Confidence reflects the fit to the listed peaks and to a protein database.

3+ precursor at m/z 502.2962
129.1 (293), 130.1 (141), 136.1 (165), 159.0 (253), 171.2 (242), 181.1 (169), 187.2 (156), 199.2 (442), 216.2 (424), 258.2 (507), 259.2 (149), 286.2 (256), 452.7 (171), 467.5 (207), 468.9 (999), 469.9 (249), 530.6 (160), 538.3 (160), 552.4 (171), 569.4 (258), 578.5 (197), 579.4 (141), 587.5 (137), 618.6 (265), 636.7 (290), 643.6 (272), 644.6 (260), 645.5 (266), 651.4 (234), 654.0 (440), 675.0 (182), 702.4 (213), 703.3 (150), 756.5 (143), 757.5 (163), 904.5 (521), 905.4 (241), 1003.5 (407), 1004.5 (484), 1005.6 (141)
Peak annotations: {"216.2": "y4++", "530.6": "y5 +V", "643.6": "y6 +L", "258.2": "y7+++ +K", "618.6": "y11++", "654.0": "y12++ +A", "702.4": "y13++ +P", "468.9": "y13+++", "199.2": "b2 +TP", "538.3": "b10++", "651.4": "b12++ +IN", "129.1": "y1-H2O", "187.2": "y2-NH3", "181.1": "b2-H2O", "171.2": "a2", "136.1": "imm(Y)"}
ID: TPAVTTYKLVINGK, 0.99
Monoisotopic mass: 1503.8661 Da | Intensity explained: 48% | Source protein: Immunoglobulin G-binding protein G (spg, P06654) | Position in protein: 293-306 | Taxon: Streptococcus sp. | Neutral mass: 1503.867 Da | Specificity: one end was not made by the enzyme

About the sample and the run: The sample under study is from Homo sapiens. The peptides come from proteins digested with trypsin. Fragment masses are of low resolution, good to about 0.5 m/z.